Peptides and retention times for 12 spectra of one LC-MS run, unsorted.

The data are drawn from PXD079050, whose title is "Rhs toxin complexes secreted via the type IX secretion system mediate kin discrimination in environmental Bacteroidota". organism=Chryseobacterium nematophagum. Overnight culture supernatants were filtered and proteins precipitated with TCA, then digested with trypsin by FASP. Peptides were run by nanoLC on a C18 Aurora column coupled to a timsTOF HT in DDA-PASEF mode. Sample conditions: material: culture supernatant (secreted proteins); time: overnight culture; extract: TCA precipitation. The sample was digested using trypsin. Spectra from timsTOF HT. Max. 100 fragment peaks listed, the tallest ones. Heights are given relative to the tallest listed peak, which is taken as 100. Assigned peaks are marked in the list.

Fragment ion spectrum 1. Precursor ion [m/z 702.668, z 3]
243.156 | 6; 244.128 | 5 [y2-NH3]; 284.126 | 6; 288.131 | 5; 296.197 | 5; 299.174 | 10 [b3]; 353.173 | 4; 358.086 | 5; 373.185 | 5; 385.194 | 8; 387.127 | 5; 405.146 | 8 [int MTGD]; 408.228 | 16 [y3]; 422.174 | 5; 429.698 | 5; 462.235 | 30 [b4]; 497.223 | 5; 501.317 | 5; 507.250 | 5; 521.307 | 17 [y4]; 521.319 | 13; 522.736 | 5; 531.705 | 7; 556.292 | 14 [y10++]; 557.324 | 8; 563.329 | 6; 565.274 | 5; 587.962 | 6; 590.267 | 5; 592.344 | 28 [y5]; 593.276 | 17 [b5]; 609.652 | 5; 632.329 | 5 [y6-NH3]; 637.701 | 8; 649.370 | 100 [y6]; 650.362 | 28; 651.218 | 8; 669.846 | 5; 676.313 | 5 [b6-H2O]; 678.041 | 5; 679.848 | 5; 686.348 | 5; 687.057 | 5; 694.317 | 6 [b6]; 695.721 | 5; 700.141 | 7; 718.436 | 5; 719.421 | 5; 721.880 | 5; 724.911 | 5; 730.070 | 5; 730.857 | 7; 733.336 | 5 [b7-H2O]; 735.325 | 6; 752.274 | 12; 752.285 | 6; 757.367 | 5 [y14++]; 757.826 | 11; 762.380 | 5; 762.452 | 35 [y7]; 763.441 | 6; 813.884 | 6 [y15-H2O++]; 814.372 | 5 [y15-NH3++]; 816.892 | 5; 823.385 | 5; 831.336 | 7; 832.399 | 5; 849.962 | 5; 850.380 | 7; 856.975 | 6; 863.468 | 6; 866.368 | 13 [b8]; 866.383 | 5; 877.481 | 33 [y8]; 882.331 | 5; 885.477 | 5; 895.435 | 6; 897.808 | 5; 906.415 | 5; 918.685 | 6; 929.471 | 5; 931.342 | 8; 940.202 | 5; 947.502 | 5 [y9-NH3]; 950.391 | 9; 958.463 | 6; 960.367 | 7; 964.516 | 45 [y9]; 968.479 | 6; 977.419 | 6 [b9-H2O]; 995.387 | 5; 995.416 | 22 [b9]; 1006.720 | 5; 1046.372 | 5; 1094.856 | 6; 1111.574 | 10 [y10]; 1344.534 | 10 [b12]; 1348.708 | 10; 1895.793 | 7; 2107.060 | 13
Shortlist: {"NALYMTGDEFSDLGALFNK": 0.99}
Recorded at 60.8 min

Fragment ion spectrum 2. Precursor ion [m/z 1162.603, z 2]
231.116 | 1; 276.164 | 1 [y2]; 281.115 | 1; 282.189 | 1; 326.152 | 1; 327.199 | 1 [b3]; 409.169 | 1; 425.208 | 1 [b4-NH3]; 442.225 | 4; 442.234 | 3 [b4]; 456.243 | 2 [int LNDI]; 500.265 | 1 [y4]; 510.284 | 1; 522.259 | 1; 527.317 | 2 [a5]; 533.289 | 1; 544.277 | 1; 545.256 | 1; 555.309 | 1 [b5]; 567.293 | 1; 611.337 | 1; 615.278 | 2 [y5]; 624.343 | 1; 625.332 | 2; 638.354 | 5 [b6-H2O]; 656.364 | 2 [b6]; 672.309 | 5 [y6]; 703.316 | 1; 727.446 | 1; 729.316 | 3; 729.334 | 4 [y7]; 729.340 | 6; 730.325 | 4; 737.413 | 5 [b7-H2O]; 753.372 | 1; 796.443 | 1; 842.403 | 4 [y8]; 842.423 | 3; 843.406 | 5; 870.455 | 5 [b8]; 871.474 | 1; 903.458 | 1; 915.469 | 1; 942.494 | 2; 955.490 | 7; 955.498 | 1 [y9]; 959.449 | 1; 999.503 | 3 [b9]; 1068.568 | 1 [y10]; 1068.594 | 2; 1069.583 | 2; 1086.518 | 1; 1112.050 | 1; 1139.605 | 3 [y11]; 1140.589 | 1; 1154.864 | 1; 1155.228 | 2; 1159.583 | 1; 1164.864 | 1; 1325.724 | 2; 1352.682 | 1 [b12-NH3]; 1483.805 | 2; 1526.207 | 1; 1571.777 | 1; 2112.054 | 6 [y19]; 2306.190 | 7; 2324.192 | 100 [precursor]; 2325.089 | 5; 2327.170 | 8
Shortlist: {"VLNDITVDEWAIIIGGDSHTR": 0.99}
Recorded at 57.5 min

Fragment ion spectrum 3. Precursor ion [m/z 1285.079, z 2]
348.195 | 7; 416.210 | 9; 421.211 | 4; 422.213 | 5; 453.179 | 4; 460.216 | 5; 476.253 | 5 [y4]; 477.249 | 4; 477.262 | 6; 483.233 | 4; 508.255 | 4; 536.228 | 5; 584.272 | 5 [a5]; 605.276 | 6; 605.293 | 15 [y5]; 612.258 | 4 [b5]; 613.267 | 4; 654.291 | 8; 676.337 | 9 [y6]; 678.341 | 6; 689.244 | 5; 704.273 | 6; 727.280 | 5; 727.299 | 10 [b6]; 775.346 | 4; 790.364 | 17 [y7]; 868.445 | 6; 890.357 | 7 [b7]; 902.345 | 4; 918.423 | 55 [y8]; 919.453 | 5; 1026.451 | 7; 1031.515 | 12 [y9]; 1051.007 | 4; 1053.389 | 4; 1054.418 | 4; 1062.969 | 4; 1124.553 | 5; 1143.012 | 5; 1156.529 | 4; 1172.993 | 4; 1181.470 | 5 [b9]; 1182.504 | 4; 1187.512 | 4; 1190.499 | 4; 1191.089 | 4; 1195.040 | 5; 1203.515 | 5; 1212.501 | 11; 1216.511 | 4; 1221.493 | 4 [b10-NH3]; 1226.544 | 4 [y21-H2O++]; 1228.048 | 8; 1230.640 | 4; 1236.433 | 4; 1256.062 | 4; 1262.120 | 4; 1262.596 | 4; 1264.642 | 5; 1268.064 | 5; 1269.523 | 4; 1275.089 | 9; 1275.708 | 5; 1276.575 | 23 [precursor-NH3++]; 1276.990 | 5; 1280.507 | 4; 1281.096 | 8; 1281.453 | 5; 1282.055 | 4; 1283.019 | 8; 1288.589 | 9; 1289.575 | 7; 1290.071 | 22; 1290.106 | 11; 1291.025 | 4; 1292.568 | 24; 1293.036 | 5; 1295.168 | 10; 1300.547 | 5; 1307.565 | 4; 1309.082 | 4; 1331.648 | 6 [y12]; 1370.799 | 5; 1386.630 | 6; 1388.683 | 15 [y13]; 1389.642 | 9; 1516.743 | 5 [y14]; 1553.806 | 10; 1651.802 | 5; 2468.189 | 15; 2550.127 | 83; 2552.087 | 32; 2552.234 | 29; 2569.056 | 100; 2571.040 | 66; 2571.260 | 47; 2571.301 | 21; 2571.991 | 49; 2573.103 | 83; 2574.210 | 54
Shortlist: {"VGEYYDYYQGSNVIQNAEQNSK": 0.99}
Recorded at 38.9 min

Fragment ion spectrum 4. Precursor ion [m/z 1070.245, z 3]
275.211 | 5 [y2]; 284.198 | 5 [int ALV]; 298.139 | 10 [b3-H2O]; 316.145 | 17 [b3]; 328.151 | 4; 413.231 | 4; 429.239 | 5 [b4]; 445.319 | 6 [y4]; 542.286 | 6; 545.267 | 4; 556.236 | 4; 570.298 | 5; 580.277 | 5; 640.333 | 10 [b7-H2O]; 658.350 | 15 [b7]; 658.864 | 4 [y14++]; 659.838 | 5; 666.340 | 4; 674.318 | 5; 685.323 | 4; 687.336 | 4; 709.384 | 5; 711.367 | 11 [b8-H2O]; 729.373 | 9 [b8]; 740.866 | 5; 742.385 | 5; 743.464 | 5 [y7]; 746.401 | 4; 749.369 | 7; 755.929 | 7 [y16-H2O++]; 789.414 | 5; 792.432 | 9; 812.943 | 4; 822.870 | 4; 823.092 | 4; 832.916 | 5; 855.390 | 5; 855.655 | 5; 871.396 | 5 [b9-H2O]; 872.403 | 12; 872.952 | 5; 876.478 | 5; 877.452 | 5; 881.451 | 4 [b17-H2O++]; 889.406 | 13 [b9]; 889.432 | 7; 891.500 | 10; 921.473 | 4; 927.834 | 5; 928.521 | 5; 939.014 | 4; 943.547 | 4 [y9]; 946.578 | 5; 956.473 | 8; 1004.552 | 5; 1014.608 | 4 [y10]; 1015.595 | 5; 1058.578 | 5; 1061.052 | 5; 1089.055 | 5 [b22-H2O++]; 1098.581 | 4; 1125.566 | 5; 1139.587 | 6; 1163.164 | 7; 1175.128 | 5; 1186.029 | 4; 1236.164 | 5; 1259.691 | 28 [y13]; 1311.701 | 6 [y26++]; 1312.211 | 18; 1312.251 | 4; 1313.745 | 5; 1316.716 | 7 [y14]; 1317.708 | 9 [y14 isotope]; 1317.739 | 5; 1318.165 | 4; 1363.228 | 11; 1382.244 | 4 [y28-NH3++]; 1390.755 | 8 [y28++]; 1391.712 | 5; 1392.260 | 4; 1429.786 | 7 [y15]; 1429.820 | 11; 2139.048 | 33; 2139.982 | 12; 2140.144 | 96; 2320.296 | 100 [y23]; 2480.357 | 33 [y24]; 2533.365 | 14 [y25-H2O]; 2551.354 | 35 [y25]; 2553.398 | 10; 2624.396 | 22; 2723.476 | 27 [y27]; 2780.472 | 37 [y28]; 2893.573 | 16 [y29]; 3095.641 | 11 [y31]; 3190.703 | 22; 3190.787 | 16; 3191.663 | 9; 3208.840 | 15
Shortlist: {"ISDLGTAAC(cam)PPYHLALVIGGTSAEANLAAVKK": 0.99}
Recorded at 50.2 min

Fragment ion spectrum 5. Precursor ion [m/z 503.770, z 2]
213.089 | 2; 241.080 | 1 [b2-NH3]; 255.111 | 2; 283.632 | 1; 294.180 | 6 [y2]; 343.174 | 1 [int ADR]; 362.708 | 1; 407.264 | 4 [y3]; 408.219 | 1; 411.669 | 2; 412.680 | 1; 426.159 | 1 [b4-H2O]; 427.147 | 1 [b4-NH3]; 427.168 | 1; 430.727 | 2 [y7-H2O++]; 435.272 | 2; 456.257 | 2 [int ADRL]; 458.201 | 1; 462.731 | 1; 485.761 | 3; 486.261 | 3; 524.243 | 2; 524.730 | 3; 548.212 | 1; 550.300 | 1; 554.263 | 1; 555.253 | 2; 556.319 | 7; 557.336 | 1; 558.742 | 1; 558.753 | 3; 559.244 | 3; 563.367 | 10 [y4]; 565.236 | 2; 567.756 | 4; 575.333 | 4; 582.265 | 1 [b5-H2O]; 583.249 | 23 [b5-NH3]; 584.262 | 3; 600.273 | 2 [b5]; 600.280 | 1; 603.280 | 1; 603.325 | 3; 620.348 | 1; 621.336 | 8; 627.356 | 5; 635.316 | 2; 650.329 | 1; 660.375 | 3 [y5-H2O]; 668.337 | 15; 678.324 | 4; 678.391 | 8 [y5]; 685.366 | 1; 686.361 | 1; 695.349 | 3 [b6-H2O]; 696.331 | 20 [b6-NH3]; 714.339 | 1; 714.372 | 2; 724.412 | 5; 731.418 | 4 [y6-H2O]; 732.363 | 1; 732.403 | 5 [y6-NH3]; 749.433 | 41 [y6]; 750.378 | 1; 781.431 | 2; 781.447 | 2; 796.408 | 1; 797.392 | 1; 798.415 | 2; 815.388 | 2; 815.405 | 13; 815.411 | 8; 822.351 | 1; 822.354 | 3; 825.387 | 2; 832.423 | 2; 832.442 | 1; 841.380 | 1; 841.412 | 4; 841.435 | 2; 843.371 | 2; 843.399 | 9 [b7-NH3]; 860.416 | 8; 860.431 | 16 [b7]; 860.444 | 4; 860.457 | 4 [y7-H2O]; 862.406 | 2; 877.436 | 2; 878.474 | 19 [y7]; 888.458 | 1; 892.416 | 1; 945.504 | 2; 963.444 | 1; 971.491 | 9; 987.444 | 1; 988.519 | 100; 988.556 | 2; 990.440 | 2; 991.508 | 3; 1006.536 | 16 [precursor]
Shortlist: {"QEADRLFK": 0.99}
Recorded at 23.2 min

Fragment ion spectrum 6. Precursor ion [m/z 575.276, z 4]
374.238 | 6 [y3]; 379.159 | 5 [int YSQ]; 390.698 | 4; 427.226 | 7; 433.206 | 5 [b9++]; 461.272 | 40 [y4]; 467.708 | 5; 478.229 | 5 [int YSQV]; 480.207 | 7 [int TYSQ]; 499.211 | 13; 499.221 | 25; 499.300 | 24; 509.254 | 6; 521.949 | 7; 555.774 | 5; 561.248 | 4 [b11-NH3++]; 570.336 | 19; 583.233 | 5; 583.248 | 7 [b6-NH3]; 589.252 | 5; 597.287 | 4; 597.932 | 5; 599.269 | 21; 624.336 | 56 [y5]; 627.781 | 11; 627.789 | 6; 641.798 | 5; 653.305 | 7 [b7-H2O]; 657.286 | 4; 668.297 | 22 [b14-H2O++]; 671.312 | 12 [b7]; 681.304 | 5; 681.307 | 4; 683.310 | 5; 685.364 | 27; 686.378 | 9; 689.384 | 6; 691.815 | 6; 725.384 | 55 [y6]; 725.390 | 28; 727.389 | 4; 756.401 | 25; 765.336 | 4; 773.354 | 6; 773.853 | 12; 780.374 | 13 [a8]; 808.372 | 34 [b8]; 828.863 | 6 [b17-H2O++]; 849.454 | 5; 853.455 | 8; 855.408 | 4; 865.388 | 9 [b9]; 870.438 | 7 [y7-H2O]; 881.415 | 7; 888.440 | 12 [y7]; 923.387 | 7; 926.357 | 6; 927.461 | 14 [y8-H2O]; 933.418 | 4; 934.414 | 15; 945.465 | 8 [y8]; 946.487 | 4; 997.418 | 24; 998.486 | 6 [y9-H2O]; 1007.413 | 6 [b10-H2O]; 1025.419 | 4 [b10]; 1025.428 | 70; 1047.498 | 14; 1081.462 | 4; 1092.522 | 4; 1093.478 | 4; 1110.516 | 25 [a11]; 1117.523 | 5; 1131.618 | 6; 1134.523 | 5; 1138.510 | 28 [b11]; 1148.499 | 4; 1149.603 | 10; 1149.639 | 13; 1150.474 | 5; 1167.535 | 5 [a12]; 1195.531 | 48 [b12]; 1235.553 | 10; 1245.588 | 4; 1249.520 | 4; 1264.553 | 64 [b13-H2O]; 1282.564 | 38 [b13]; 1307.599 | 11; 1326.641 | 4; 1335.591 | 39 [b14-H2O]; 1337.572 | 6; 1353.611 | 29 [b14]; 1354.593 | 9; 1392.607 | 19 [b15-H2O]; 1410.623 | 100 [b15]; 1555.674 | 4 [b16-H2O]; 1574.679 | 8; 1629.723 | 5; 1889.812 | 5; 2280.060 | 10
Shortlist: {"VGGDRDAHGC(cam)IGSAGYTYSQVK": 0.99}
Recorded at 24.9 min

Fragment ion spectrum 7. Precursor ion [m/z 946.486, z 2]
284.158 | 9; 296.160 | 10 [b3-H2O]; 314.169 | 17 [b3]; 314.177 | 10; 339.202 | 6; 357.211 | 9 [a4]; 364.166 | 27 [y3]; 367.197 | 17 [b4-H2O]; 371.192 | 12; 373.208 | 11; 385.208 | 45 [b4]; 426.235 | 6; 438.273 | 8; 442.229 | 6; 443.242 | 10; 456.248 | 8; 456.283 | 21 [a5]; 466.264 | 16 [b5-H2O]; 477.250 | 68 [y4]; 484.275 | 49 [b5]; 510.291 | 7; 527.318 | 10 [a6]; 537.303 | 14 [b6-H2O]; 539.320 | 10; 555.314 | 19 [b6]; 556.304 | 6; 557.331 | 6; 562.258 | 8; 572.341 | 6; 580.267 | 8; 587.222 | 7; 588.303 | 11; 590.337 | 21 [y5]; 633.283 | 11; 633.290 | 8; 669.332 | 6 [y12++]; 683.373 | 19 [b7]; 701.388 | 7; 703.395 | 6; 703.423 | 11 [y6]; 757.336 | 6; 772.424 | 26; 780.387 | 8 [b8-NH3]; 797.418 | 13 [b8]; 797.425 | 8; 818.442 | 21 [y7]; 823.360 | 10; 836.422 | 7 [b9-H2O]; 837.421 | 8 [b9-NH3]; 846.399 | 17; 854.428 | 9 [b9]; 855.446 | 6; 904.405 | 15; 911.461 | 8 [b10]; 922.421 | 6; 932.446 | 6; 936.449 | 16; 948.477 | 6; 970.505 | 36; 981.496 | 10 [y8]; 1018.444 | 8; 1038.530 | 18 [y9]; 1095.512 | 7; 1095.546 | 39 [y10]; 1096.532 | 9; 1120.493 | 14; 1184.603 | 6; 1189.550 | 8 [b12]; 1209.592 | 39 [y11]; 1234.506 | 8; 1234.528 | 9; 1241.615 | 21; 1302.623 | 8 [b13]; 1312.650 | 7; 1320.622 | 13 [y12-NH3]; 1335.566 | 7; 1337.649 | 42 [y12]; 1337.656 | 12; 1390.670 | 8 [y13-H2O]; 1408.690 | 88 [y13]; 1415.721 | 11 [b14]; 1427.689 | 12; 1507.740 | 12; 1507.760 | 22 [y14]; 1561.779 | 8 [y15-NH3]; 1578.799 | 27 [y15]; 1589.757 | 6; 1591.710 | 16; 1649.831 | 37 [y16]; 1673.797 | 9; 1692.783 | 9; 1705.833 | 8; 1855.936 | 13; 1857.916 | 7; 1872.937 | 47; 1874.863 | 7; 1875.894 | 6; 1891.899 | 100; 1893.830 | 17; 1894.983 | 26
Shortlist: {"EIAAVAQNGGYDLILC(cam)GK": 0.99}
Recorded at 46.0 min

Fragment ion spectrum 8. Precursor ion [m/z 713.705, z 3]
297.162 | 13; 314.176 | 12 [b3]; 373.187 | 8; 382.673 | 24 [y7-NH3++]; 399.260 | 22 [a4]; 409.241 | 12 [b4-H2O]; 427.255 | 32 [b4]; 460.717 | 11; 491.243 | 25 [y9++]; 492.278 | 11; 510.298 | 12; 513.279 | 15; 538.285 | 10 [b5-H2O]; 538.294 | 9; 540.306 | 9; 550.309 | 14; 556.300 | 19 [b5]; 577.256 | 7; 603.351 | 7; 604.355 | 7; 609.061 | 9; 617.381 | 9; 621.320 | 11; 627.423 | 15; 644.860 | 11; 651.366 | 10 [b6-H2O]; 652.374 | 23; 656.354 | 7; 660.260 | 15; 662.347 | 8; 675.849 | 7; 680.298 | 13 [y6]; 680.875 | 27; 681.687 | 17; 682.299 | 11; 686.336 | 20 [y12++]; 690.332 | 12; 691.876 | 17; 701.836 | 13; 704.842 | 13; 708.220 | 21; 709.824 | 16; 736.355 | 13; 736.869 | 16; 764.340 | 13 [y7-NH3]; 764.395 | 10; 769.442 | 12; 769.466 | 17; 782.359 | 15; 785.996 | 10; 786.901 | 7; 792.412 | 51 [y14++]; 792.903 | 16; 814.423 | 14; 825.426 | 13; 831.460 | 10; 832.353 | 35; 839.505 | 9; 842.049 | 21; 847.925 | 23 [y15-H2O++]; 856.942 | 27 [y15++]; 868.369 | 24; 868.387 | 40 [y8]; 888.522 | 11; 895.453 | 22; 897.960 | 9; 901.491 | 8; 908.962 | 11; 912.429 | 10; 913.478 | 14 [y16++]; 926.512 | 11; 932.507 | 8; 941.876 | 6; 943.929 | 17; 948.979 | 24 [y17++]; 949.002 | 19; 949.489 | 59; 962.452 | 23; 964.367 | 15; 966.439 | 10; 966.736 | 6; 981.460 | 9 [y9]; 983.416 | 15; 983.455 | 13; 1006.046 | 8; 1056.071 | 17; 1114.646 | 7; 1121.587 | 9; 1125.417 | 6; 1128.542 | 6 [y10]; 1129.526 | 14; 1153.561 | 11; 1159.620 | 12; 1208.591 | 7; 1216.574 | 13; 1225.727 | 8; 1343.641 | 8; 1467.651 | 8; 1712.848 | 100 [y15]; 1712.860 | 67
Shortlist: {"EIAIEIVDKFLSTDFEGGR": 0.99}
Recorded at 65.7 min

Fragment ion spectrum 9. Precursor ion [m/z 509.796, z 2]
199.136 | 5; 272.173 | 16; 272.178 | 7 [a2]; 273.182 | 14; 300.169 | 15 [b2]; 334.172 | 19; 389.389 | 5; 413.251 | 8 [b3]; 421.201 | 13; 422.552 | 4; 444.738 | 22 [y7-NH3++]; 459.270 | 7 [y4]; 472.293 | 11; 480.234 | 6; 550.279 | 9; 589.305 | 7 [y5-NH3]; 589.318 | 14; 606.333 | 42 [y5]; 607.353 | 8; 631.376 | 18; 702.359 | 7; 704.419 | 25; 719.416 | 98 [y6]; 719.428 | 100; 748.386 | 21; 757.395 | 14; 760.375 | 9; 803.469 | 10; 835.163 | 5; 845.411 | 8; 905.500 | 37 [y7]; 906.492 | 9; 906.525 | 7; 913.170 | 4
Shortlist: {"IWLFGNLR": 0.99}
Recorded at 54.5 min

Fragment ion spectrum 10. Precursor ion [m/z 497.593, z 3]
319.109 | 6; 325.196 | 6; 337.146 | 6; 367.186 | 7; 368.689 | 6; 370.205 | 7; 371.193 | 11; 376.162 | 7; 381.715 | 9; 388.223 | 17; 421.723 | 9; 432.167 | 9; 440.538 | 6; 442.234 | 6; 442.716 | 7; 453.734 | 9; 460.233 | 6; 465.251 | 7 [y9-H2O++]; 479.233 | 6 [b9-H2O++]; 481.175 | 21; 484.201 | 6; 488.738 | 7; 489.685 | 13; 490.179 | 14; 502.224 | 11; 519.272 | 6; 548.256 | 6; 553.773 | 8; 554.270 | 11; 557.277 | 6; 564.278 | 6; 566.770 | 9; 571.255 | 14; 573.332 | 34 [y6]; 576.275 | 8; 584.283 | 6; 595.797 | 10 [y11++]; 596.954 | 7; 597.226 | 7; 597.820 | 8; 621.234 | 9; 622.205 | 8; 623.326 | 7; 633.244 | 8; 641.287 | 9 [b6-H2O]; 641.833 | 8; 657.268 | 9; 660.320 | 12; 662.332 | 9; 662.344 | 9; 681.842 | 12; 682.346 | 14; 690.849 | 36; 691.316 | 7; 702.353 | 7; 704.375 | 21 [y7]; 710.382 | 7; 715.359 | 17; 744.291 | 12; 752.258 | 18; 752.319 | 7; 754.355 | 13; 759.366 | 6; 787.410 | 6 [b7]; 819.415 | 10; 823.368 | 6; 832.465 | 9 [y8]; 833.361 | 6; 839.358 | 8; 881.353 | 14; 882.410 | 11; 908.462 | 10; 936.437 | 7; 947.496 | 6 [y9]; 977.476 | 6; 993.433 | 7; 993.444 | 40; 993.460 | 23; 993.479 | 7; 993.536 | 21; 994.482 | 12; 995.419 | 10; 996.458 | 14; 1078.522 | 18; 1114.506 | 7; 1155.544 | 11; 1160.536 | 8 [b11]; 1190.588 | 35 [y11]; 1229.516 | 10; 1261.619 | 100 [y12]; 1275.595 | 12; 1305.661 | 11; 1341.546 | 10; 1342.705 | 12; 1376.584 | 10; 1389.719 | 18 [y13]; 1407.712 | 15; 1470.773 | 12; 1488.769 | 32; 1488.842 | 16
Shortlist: {"TKADQDKMGNALAK": 0.99}
Recorded at 18.1 min

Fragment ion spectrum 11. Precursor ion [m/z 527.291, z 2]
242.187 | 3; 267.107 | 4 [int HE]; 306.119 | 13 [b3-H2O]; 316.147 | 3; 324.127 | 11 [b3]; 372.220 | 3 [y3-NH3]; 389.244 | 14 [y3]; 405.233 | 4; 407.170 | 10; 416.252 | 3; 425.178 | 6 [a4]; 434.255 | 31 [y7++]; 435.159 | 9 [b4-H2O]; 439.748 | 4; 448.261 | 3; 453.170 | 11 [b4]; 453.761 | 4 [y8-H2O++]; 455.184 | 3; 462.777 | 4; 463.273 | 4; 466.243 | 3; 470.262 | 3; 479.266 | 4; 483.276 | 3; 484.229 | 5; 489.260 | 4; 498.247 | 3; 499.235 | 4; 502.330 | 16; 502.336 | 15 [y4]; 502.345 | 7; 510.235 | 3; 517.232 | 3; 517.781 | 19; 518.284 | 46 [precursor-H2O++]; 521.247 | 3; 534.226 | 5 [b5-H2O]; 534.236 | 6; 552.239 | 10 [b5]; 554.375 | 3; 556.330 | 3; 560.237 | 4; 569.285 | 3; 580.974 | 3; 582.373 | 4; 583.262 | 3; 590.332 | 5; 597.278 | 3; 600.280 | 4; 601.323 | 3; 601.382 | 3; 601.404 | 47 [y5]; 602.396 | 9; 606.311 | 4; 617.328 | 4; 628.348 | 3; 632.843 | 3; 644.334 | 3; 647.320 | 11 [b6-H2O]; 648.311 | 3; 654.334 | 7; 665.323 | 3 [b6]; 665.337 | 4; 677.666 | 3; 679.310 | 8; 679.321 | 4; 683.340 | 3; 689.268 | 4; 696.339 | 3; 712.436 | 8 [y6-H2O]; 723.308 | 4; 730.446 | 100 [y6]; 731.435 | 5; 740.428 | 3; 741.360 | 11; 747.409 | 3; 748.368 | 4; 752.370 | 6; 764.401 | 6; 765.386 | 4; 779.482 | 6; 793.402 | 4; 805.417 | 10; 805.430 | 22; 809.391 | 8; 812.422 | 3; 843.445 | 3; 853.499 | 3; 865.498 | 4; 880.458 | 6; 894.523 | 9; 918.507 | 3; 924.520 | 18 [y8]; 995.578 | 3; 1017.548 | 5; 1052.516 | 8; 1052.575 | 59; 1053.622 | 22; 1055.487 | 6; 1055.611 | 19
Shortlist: {"EGHEVILTR": 0.99}
Looks chimeric with: HISQMVNVK, 2+, precursor 528.29. Ions: 466.243: b4, 590.332: y5, 597.278: b5, 805.417: y7, 918.507: y8
Recorded at 22.1 min

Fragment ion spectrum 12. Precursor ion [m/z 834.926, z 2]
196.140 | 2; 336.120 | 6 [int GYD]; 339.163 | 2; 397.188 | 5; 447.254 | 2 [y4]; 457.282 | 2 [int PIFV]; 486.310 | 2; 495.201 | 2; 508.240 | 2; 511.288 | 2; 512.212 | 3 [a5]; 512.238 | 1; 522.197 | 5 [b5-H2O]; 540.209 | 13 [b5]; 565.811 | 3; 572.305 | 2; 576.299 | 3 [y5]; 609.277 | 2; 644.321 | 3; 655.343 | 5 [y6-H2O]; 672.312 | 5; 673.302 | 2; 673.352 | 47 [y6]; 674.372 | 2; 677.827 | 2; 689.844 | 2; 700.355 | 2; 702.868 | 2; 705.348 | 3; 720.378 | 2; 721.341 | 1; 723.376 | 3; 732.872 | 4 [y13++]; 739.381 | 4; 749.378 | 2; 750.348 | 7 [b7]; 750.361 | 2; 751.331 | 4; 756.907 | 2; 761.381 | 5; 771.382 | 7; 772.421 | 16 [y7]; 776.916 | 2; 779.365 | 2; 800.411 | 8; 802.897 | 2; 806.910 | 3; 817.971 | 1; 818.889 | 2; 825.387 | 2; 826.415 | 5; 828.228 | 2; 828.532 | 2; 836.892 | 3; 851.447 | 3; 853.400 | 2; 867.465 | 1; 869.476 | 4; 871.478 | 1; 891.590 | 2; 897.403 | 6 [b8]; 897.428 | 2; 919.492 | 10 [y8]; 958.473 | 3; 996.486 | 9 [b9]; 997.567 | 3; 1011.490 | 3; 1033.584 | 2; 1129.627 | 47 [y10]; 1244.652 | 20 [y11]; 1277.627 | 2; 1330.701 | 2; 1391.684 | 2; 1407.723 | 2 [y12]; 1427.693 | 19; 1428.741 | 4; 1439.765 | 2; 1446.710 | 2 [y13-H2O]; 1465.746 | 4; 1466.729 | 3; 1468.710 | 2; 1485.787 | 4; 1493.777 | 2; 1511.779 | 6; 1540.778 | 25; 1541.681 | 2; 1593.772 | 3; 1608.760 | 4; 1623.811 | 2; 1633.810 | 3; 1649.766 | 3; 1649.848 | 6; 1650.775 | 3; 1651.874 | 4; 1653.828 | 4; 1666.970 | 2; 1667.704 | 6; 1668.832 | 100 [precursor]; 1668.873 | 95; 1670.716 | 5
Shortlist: {"GFGYDPIFVPEGKDK": 0.98}
Recorded at 41.0 min